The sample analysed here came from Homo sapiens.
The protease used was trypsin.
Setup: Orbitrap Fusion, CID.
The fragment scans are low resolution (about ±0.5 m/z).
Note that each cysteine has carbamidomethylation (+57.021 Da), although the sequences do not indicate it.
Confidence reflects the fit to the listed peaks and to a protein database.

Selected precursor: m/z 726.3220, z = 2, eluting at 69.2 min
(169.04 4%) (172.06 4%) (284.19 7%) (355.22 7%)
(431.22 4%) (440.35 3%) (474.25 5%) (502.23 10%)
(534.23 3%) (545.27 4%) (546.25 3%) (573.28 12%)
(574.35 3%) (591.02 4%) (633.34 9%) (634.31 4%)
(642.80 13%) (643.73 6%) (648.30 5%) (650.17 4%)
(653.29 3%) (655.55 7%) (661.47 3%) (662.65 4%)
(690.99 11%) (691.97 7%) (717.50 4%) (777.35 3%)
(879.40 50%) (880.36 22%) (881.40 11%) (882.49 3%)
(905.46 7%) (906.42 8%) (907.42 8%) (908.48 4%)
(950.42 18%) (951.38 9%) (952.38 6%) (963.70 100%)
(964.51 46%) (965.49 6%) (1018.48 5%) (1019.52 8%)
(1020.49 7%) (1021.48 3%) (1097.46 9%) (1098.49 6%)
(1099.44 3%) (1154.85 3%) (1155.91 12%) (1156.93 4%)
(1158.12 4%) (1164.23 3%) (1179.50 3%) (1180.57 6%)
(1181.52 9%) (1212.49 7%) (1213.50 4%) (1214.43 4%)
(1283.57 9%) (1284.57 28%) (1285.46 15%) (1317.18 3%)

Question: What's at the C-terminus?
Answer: R = arginine.

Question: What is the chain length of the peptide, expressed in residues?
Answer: 13 residues in total.

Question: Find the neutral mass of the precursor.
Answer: M = (m/z − 1.00728) × 2 = 1450.629 Da.

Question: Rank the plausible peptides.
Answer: APADFAPECFNGR (firm)

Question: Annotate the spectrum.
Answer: 879.40 y(7), 880.36 y(7) isotope, 950.42 y(8), 573.28 b(6), 690.99 y(12)^2, 502.23 b(5), 951.38 y(8) isotope, 1097.46 y(9), 1283.57 y(11), 633.34 y(11)-H2O^2, 1212.49 y(10), 355.22 b(4), 1098.49 y(9) isotope, 474.25 a(5), 169.04 b(2), 1213.50 y(10) isotope, 717.50 prec-H2O^2, 545.27 a(6), 574.35 b(6) isotope, 440.35 y(7)^2, 653.29 y(5)

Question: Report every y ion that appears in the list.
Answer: y5, y7, y8, y9, y10, y11 and y12.